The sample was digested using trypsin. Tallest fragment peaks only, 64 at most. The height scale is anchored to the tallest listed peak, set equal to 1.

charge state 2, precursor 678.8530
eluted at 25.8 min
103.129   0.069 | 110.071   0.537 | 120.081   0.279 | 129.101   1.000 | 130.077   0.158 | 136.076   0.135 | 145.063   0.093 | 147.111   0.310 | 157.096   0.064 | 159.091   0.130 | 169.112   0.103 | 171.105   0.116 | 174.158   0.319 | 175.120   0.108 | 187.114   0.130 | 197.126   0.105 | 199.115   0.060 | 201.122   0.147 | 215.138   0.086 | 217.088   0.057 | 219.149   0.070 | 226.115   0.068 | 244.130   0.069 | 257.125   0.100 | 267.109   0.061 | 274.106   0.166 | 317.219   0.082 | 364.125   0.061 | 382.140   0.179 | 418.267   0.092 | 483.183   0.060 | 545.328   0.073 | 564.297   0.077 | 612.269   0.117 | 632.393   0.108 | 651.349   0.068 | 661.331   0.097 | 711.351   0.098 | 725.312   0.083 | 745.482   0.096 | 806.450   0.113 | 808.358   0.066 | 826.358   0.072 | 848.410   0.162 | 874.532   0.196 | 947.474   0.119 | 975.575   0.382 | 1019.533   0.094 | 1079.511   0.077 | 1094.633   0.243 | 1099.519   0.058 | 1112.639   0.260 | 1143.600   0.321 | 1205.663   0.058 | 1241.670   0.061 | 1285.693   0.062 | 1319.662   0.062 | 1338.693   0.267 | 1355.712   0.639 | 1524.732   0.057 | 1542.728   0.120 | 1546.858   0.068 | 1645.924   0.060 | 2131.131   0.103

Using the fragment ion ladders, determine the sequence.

The precursor sits at m/z 678.8530 with charge 2+, so the neutral mass is 1355.691 Da.

y ions, from the C-terminus, starting at water plus a proton (19.018):
y1 147.111: +128.093 = K
y3 317.219: +170.108 = tentatively A + V, or G + L/I, order unknown
y4 418.267: +101.048 = T
y6 632.393: +214.126 = tentatively L/I + T, order unknown
y7 745.482: +113.089 = L/I
y8 874.532: +129.050 = E
y9 975.575: +101.043 = T
y10 1112.639: +137.064 = H
y11 1241.670: +129.031 = E
The last y ion falls 115.03 short of MH+, which corresponds to D

b series, read from the N-terminus, starting from a proton (1.007):
b 382.140: +381.133 = a stretch of undetermined residues
b 483.183: +101.043 = T
b 725.312: +242.129 = tentatively E + L/I, or K + N, order unknown
b 826.358: +101.046 = T

Between the cleavages of b 826.358 and y 418.267, by the precursor mass: 113.08 = L/I

Partial sequence: DEHTELTLT<170.108>K. Any L could be I.

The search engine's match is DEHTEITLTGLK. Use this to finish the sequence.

170.108 = GL (calculated 170.106)
Whole peptide: calculated 1355.693 Da, measured 1355.691.

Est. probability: 99%
Explained peaks: 147.111 [y1] | 317.219 [y3] | 418.267 [y4] | 632.393 [y6] | 745.482 [y7] | 874.532 [y8] | 975.575 [y9] | 1112.639 [y10] | 1241.670 [y11] | 382.140 [b3] | 483.183 [b4] | 725.312 [b6] | 826.358 [b7] | 129.101 [y1-H2O] | 1094.633 [y10-H2O] | 364.125 [b3-H2O] | 808.358 [b7-H2O] | 1079.511 [b10-H2O] | 110.071 [imm. H]